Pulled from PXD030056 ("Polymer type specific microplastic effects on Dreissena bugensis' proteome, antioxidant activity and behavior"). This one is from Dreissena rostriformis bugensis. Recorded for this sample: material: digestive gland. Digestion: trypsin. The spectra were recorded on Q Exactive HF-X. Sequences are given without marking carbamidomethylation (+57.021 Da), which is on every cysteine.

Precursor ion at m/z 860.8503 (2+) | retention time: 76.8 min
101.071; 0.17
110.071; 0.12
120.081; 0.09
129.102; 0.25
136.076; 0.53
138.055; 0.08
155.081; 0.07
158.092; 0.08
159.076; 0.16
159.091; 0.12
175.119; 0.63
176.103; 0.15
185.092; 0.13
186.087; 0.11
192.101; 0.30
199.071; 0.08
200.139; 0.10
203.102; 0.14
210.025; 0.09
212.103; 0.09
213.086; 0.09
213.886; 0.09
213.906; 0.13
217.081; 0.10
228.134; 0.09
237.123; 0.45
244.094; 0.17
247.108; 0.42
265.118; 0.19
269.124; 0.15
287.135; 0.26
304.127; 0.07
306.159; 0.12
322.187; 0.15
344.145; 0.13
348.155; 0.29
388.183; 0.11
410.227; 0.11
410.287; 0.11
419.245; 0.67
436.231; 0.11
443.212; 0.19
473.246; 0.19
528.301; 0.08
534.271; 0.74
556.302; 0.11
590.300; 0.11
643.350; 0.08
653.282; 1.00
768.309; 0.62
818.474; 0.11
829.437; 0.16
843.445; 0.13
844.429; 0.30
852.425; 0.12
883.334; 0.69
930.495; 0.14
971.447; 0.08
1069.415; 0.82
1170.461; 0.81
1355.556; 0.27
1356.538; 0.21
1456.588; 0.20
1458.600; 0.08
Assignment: YTTGQTWDDGCNFR
Confidence: very strong, 99%
Mods: only the fixed ones | Matched intensity: 57% | Bond coverage: 9 of 13 | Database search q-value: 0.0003 | From protein: Uncharacterized protein (DPMN_171461, A0A9D4IFL1) | Location: 2392-2405
Peak identities:
101.071; 0.17 Imm-Q
110.071; 0.12 unknown
120.081; 0.09 Imm-F
129.102; 0.25 unknown
136.076; 0.53 Imm-Y
138.055; 0.08 unknown
155.081; 0.07 unknown
158.092; 0.08 y1-NH3
159.076; 0.16 int TG
159.091; 0.12 Imm-W
175.119; 0.63 y1
176.103; 0.15 unknown
185.092; 0.13 int TT-H2O
186.087; 0.11 int GQ
192.101; 0.30 unknown
199.071; 0.08 unknown
200.139; 0.10 unknown
203.102; 0.14 int TT
210.025; 0.09 unknown
212.103; 0.09 unknown
213.086; 0.09 unknown
213.886; 0.09 unknown
213.906; 0.13 unknown
217.081; 0.10 unknown
228.134; 0.09 unknown
237.123; 0.45 a2
244.094; 0.17 unknown
247.108; 0.42 b2-H2O
265.118; 0.19 b2
269.124; 0.15 int TGQ-H2O
287.135; 0.26 int TGQ
304.127; 0.07 unknown
306.159; 0.12 unknown
322.187; 0.15 y2
344.145; 0.13 unknown
348.155; 0.29 b3-H2O
388.183; 0.11 int TTGQ
410.227; 0.11 unknown
410.287; 0.11 unknown
419.245; 0.67 unknown
436.231; 0.11 y3
443.212; 0.19 unknown
473.246; 0.19 unknown
528.301; 0.08 unknown
534.271; 0.74 unknown
556.302; 0.11 unknown
590.300; 0.11 unknown
643.350; 0.08 unknown
653.282; 1.00 y5
768.309; 0.62 y6
818.474; 0.11 unknown
829.437; 0.16 unknown
843.445; 0.13 unknown
844.429; 0.30 unknown
852.425; 0.12 unknown
883.334; 0.69 y7
930.495; 0.14 unknown
971.447; 0.08 unknown
1069.415; 0.82 y8
1170.461; 0.81 y9
1355.556; 0.27 unknown
1356.538; 0.21 unknown
1456.588; 0.20 y12
1458.600; 0.08 unknown